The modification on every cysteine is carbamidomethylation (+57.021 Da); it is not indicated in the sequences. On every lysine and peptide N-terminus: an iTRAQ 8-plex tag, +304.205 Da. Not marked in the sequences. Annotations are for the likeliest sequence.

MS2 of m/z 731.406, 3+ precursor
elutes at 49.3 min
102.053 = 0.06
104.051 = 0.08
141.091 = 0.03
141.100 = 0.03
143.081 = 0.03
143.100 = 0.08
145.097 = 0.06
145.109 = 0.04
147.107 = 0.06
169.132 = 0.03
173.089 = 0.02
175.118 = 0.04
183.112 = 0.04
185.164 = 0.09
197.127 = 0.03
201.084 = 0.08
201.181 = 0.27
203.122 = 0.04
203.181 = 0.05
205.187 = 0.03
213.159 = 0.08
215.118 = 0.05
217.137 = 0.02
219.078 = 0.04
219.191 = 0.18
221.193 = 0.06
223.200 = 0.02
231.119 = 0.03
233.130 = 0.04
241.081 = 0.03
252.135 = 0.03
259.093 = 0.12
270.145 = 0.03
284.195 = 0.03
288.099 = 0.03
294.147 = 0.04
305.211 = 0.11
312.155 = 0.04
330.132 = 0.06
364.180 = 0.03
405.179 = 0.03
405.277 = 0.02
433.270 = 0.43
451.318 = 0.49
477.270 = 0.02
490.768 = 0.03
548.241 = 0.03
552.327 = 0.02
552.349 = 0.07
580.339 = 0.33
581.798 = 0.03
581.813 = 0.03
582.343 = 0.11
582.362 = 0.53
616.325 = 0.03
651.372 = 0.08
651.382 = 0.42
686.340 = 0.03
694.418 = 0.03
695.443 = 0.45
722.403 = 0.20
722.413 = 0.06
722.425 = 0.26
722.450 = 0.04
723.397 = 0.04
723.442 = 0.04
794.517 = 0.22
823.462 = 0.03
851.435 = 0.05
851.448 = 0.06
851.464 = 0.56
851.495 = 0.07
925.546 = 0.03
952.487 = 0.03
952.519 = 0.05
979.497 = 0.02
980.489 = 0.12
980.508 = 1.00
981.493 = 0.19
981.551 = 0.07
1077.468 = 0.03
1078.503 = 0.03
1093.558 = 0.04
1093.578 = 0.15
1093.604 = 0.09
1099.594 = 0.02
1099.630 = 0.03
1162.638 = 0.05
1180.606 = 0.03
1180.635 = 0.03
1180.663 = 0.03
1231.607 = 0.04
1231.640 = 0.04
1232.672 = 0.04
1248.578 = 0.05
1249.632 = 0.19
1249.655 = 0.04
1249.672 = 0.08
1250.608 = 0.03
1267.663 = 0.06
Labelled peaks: 451.318 is y1, 582.362 is y2, 695.443 is y3, 794.517 is y4, 925.546 is y5, 1099.630 is y7, 433.270 is b1, 580.339 is b2, 651.372 is b3, 722.413 is b4, 851.464 is b5, 980.508 is b6, 1093.578 is b7, 1180.606 is b8, 1267.663 is b9, 1249.632 is b9-H2O, 1250.608 is b9-NH3, 405.277 is a1, 552.349 is a2, 694.418 is a4, 823.462 is a5, 143.081 is internal-AA, 185.164 is internal-VL-CO, 213.159 is internal-VL, 219.078 is internal-SM, 241.081 is internal-EE-H2O, 259.093 is internal-EE, 330.132 is internal-AEE, 405.179 is internal-SSMV, 104.051 is immonium M, 305.211 is intact tag
Ranking:
1) QFAAEEISSMVLMK (confident)
Modifications: only the fixed ones
Calculated monoisotopic mass: 2191.1842 Da
Cleavages seen: 13 of 13
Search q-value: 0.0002
From protein: Heat shock cognate 70 kDa protein (Ahy_B06g081994, A0A444YMG7)
Residues: 70-83
Organism: Arachis hypogaea
Order not shown by the fragments: none

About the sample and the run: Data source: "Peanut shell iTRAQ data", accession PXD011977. Taxonomy: Arachis hypogaea. Sample conditions: run type: fraction series; material: shell; extract: high-pH reversed-phase peptide fraction; itraq channels: mixed treatment conditions. The protease here was trypsin. Instrument used: TripleTOF 5600.